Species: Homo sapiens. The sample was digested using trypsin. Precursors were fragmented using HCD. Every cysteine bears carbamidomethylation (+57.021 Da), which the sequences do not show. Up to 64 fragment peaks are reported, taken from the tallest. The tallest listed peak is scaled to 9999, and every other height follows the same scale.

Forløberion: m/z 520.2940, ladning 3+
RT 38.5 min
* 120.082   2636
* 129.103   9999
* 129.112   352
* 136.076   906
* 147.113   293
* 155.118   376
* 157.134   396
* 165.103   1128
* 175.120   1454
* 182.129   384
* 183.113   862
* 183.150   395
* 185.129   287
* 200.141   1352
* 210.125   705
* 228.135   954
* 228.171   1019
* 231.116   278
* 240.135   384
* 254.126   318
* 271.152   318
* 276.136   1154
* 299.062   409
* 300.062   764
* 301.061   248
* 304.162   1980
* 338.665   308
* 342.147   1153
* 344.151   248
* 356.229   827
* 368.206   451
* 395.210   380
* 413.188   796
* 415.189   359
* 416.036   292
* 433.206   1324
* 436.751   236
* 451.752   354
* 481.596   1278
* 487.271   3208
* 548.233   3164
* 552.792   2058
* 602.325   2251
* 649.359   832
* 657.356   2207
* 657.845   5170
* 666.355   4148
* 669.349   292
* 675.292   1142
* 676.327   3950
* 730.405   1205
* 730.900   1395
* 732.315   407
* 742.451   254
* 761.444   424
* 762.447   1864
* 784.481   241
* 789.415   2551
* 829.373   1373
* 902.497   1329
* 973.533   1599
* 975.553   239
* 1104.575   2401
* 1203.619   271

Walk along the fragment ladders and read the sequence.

The precursor ion (m/z 520.2940, charge 3+) has a neutral mass of 1557.860 Da.

y fragments, read from the C-terminus, starting with one water and one proton (19.018):
y1 175.120: +156.102 = R
y2 304.162: +129.042 = E
y3 433.206: +129.044 = E
y4 548.233: +115.027 = D
y5 676.327: +128.094 = K
y6 789.415: +113.088 = L/I
y7 902.497: +113.082 = L/I
y8 973.533: +71.036 = A
y9 1104.575: +131.042 = M
What remains between the final y ion and the whole peptide (MH+)? 454.29 = an unresolved gap

b ladder as read from the N-terminus, with a proton (1.007) as the base:
b2 228.171: +227.164 = possibly K + V
b3 356.229: +128.058 = Q

Joining the ladders at b 356.229 and y 1104.575: 99.07 = V

Combined: (227.164 Da)QVMALLKDEER. These steps give only the mass of each gap. Read L as L or I.

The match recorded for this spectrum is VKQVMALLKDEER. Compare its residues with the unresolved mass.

VK weighs 227.163, for the gap of 227.164.
Calculated mass 1557.855 Da; observed 1557.860 Da.

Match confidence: 0.99
Peak annotations:
- immonium R, 129.112
- int AL-CO, 157.134
- y1, 175.120
- int AL, 185.129
- int QV-CO, 200.141
- int QV, 228.135
- b2, 228.171
- int VM, 231.116
- y2, 304.162
- y5++, 338.665
- b3, 356.229
- y6++, 395.210
- y3, 433.206
- y7++, 451.752
- y8++, 487.271
- y4, 548.233
- y9++, 552.792
- y10++, 602.325
- y11-H2O++, 657.356
- y11-NH3++, 657.845
- y11++, 666.355
- y5, 676.327
- y12++, 730.405
- y12++ M+1, 730.900
- y6, 789.415
- y7, 902.497
- y8, 973.533
- y9, 1104.575